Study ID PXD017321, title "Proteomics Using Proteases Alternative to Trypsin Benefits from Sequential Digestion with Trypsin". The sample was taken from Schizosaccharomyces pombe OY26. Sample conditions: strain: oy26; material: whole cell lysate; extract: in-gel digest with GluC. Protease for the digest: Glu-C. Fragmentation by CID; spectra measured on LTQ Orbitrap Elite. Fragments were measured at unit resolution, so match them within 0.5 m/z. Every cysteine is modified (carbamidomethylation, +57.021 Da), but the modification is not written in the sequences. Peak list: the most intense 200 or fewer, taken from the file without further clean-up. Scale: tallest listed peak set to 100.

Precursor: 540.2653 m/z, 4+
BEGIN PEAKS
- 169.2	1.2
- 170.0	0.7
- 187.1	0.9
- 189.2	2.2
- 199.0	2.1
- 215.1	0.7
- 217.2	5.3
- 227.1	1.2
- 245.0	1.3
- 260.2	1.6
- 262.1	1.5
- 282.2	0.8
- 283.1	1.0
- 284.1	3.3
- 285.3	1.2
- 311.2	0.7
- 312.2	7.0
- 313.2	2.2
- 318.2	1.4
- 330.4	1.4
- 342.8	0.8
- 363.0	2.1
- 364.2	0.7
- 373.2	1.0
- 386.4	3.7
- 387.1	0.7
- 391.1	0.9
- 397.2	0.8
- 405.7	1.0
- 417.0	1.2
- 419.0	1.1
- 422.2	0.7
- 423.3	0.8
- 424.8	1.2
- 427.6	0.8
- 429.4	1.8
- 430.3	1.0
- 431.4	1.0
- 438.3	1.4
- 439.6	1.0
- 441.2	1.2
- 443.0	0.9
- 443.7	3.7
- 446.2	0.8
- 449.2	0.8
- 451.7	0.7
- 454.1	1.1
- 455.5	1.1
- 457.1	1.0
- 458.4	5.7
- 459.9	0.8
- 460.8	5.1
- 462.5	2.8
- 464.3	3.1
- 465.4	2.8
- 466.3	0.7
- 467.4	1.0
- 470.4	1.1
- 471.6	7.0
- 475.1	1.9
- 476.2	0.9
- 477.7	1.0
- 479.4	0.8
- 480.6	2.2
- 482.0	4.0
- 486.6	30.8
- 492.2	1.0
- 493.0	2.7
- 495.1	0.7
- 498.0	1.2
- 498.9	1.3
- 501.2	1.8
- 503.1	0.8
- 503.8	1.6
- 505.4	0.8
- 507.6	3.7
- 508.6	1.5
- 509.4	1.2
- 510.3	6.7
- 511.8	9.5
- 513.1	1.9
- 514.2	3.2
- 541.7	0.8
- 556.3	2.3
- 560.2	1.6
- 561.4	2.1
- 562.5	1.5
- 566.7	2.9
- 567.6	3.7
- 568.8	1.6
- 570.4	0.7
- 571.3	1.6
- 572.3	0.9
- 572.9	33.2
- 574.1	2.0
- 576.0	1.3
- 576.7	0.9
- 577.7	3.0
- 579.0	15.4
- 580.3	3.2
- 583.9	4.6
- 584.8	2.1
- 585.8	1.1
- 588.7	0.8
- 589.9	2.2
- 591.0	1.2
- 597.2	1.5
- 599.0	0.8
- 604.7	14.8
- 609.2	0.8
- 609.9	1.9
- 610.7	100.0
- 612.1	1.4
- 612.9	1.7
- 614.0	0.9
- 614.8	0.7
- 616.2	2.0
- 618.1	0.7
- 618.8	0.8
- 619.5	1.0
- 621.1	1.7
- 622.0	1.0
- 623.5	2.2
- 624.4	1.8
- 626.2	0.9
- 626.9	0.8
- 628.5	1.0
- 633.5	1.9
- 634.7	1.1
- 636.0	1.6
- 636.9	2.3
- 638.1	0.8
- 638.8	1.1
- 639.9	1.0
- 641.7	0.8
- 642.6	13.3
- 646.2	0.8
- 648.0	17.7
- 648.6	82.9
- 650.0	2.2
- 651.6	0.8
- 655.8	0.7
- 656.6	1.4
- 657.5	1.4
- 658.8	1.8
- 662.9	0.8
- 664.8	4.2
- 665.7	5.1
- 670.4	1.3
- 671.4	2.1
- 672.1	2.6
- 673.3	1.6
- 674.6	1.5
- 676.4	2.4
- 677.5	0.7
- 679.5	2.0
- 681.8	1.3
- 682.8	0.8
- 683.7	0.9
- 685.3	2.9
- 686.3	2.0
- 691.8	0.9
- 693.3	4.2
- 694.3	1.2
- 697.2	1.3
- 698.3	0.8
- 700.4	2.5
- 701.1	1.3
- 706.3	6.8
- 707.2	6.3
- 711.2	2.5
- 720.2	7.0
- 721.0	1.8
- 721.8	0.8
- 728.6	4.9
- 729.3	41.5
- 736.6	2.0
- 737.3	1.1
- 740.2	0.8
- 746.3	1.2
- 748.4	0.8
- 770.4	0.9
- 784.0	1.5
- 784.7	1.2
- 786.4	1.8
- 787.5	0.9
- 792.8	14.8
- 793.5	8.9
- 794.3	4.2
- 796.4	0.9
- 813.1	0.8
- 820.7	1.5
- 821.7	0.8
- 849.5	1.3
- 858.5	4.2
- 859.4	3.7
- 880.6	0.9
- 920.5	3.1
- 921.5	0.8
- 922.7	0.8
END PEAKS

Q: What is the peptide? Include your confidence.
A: {"DTIIMKGAGDHVKVNDRCE": "near certain"}

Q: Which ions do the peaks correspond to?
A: 189.2 = a2, 217.2 = b2, 464.3 = y3, 486.6 = y13+++, 572.9 = y15+++, 579.0 = y9++, 604.7 = y16-H2O+++ or y16-NH3+++, 610.7 = y16+++, 693.3 = y5, 694.3 = y5 13C, 729.3 = y13++, 792.8 = y14++, 858.5 = y15++, 920.5 = y7, 921.5 = y7 13C

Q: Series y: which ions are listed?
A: y3, y5, y7, y9, y13, y14, y15 and y16.

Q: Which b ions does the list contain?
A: b2.

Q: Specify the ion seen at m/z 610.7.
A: At m/z 610.7: y16+++, corresponding to the last 16 residues (IMKGAGDHVKVNDRCE), charge 3+.